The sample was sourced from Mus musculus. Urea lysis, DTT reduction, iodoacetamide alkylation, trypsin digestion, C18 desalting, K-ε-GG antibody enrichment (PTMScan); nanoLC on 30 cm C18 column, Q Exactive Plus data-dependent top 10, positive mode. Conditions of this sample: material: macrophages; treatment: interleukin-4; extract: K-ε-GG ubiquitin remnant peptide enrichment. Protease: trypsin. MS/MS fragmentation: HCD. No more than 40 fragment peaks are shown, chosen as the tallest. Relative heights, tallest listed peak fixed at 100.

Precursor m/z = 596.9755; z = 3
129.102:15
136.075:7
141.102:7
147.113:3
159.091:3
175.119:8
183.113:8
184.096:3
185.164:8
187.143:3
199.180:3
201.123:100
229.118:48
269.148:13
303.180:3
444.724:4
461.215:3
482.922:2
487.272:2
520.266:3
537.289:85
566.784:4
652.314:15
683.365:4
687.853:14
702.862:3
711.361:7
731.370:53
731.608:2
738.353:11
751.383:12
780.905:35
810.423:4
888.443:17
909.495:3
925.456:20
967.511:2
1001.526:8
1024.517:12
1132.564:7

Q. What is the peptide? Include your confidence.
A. DLVSK(+114.04)MLHVDPHQR - 0.99

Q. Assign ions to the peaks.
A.
y1	175.119
a2	201.123
b2	229.118
y4^2+	269.148
y2	303.180
y7^2+	444.724
int SK(+114.04)M	461.215
int K(+114.04)ML	487.272
y4-NH3	520.266
y4	537.289
y9^2+	566.784
y5	652.314
y10^2+	687.853
y11^2+	731.370
y6	751.383
y12^2+	780.905
y7	888.443
y8	1001.526
y9	1132.564

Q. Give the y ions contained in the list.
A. y1, y2, y4, y5, y6, y7, y8, y9, y10, y11 and y12.

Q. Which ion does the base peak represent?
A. m/z 201.123: a2, the first 2 residues (DL), charge 1+, minus CO.

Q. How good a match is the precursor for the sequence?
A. Using the theoretical m/z of 596.9773, one obtains an error of -3.0 ppm.